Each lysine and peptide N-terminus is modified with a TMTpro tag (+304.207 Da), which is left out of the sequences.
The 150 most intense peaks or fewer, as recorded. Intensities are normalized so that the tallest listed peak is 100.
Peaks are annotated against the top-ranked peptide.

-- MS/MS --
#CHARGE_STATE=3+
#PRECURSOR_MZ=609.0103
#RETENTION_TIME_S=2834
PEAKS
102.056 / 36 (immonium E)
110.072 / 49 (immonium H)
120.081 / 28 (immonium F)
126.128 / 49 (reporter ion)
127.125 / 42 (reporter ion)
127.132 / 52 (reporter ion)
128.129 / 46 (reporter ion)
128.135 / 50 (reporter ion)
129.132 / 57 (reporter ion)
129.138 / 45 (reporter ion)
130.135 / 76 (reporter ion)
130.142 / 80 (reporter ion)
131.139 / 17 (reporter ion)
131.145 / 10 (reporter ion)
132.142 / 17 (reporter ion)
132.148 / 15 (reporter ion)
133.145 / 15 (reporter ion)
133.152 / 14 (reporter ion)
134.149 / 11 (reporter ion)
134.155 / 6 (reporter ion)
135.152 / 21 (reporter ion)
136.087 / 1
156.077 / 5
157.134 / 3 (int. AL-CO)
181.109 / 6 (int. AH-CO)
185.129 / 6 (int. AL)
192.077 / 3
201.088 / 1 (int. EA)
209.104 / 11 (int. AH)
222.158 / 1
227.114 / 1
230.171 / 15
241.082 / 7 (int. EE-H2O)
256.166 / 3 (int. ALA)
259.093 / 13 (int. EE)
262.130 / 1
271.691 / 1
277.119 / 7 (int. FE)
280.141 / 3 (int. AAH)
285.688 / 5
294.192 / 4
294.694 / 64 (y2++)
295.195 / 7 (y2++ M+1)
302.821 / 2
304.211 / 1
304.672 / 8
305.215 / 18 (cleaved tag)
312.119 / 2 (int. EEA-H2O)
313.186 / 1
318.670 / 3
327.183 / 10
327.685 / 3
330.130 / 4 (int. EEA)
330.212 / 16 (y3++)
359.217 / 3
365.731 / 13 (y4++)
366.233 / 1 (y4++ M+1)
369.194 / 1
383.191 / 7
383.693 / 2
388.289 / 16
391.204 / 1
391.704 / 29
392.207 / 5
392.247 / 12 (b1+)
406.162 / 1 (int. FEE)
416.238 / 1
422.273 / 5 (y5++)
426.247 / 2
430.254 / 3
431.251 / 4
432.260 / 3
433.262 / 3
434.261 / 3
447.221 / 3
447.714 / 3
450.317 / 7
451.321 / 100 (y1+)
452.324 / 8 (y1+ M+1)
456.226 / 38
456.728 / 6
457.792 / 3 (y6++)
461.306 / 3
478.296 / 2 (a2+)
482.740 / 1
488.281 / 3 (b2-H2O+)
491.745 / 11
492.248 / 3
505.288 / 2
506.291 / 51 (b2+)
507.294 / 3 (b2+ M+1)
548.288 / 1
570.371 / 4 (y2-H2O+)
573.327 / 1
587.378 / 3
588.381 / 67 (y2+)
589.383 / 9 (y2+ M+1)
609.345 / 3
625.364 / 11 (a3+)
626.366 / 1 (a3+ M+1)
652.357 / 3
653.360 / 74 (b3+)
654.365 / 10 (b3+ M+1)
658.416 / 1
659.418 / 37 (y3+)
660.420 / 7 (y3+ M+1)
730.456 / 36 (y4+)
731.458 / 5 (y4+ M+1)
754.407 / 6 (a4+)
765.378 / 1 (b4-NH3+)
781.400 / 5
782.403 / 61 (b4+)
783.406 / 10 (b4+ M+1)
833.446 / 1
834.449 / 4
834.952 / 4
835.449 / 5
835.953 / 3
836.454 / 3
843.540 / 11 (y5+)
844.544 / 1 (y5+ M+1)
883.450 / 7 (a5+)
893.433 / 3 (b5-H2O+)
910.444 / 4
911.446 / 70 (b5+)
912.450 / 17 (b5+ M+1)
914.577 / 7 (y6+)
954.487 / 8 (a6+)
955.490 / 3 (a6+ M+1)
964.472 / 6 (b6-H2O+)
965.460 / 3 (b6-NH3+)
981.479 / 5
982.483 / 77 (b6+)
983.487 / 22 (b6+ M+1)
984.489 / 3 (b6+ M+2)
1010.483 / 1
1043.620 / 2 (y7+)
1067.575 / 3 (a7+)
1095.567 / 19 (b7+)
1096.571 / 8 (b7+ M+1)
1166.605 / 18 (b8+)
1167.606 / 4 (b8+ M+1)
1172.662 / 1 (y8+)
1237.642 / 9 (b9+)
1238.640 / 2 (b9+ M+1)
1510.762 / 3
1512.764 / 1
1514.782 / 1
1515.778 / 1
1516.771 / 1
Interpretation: SNFEEALAAHK (99%)
Modifications: only the fixed ones; Formula: C69[13C]14H131N17[15N]4O24; Intensity explained: 86%; Cleavages seen: 10 of 10; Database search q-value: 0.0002; Protein match: Protein disulfide-isomerase (P4hb, P09103); Position in protein: 34-44; Organism: Mus musculus

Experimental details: The sample comes from Mus musculus. Sample conditions: material: heart tissue; fraction: 40. Protease used: trypsin. Tandem mass spectra were obtained on Q Exactive HF by means of HCD fragmentation.